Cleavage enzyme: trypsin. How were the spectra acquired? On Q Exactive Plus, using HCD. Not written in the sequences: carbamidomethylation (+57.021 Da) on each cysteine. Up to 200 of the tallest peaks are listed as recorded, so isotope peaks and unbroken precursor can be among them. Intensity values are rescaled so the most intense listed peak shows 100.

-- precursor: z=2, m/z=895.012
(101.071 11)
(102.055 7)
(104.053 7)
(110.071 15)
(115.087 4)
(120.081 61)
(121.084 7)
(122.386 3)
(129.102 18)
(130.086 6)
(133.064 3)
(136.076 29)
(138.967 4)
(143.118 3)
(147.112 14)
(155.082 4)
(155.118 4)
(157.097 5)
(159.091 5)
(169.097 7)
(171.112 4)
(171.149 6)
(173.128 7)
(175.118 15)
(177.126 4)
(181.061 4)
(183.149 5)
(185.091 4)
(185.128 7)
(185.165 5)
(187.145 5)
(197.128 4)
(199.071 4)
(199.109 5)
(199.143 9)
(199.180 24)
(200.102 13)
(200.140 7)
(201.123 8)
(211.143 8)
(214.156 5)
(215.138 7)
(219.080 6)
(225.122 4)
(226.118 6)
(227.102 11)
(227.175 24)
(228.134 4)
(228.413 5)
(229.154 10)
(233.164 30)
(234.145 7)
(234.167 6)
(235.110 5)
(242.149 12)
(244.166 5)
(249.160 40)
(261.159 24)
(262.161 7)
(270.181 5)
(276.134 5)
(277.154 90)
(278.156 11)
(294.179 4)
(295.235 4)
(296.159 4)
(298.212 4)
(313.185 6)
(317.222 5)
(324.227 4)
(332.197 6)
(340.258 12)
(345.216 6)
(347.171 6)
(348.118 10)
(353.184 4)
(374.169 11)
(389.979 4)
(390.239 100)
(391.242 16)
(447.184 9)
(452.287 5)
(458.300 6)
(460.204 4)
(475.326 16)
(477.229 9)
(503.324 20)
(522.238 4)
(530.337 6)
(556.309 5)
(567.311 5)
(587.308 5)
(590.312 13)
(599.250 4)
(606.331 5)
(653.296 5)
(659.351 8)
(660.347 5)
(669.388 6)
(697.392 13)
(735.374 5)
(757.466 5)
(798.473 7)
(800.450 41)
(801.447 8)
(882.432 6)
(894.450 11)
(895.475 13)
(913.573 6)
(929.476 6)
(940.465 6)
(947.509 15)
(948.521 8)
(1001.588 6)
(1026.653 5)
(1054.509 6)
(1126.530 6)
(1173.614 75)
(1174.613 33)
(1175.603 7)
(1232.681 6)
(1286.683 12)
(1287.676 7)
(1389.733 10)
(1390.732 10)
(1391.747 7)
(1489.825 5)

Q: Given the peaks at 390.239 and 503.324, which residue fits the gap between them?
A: Spacing 113.085 -> leucine or isoleucine (L/I), residue mass 113.084.

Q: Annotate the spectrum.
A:
101.071: imm(Q)
102.055: imm(E)
120.081: imm(F)
121.084: imm(F) isotope
129.102: y1-H2O
130.086: y1-NH3
136.076: imm(Y)
147.112: y1
183.149: LP-CO internal
199.109: PE-CO internal
199.180: LI-CO internal
211.143: LP internal
214.156: LQ-CO internal
227.102: PE internal
227.175: LI internal
234.145: y2
242.149: LQ internal
249.160: a2
277.154: b2
278.156: b2 isotope
324.227: ILP internal
340.258: LIL internal
374.169: PEF internal
390.239: b3
391.242: b3 isotope
452.287: PLLQ internal
460.204: y4-NH3
475.326: a4
477.229: y4
503.324: b4
567.311: PLLQD internal
587.308: y10^2+
590.312: y5
697.392: PEFPLL internal
800.450: y7
801.447: y7 isotope
947.509: y8
1173.614: y10
1174.613: y10 isotope
1286.683: y11
1287.676: y11 isotope

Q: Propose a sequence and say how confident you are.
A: IYLILPEFPLLQDSK 0.99

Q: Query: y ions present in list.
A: y1, y2, y4, y5, y7, y8, y10 and y11.

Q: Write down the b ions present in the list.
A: b2, b3 and b4.